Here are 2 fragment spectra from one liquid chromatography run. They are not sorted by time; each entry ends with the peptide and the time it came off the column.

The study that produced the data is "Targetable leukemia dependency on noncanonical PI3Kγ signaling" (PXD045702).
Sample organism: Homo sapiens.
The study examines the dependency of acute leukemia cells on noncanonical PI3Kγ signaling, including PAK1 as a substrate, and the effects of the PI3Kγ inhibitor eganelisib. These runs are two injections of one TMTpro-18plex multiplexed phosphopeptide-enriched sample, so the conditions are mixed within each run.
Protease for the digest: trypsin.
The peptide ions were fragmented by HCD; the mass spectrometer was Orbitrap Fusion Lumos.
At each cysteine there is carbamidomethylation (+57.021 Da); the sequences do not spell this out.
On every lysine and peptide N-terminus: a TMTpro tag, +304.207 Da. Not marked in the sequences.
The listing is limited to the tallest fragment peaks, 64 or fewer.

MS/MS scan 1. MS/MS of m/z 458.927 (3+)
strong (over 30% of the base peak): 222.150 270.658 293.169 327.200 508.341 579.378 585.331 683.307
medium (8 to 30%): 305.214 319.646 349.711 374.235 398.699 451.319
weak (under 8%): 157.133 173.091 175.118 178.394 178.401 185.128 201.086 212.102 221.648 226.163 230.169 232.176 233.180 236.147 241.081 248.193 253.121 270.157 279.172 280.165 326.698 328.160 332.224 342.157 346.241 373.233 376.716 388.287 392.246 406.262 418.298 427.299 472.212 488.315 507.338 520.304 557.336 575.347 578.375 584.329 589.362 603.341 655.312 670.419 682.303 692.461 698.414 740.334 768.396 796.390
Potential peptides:
1) S[Phospho]PNLAGK | 0.99
Assigned peaks: 451.319 [y1+], 226.163 [y1++], 508.341 [y2+], 579.378 [y3+], 692.461 [y4+], 472.212 [b1+], 683.307 [b3+], 796.390 [b4+], 585.331 [b3-H3PO4+], 698.414 [b4-H3PO4+], 655.312 [a3+], 768.396 [a4+], 157.133 [internal-LA-CO], 185.128 [internal-LA], 212.102 [internal-PN], 305.214 [cleaved tag]
Elution time: 28.2 minutes

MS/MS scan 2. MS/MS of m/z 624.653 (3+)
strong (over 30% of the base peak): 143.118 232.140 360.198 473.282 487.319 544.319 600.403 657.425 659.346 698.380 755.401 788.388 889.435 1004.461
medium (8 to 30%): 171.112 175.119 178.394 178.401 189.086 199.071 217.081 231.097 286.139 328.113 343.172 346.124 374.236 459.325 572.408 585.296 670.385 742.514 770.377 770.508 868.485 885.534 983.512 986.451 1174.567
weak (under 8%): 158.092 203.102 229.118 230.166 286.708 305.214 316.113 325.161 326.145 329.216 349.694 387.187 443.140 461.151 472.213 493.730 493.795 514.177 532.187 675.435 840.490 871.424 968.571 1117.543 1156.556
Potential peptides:
1) S[Phospho]LLGIDTEDAIQGR | 0.99
Assigned peaks: 175.119 [y1+], 232.140 [y2+], 360.198 [y3+], 473.282 [y4+], 544.319 [y5+], 659.346 [y6+], 788.388 [y7+], 889.435 [y8+], 1004.461 [y9+], 1117.543 [y10+], 1174.567 [y11+], 472.213 [b1+], 585.296 [b2+], 698.380 [b3+], 755.401 [b4+], 868.485 [b5+], 983.512 [b6+], 158.092 [y1-NH3+], 343.172 [y3-NH3+], 770.377 [y7-H2O+], 871.424 [y8-H2O+], 986.451 [y9-H2O+], 493.730 [y9-H2O++], 1156.556 [y11-H2O+], 487.319 [b2-H3PO4+], 600.403 [b3-H3PO4+], 657.425 [b4-H3PO4+], 770.508 [b5-H3PO4+], 885.534 [b6-H3PO4+], 670.385 [a3+], 840.490 [a5+], 143.118 [internal-LG-CO], 171.112 [internal-LG], 189.086 [internal-DT-CO], 199.071 [internal-DT-H2O], 203.102 [internal-TE-CO], 217.081 [internal-DT], 229.118 [internal-ID], 231.097 [internal-TE], 286.139 [internal-GID], 316.113 [internal-EDA], 328.113 [internal-DTE-H2O], 346.124 [internal-DTE], 387.187 [internal-GIDT], 461.151 [internal-DTED], 305.214 [cleaved tag]
Elution time: 81.8 minutes